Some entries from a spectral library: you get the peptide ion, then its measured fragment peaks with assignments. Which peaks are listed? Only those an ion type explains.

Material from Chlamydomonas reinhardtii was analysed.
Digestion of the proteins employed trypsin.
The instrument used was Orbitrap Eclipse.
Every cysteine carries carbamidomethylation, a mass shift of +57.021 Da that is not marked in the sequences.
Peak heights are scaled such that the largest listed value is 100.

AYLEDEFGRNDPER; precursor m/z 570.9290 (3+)
(175.119, 15%) (y1)
(207.113, 100%) (a2)
(235.108, 49%) (b2)
(348.192, 8%) (b3)
(383.204, 3%) (y3-H2O)
(384.188, 3%) (y3-NH3)
(401.215, 75%) (y3)
(422.207, 3%) (y7²⁺)
(495.741, 4%) (y8²⁺)
(496.242, 5%) (y8²⁺+i)
(560.263, 7%) (y9²⁺)
(617.776, 16%) (y10²⁺)
(682.297, 27%) (y11²⁺)
(738.839, 34%) (y12²⁺)
Chance of being right: 99%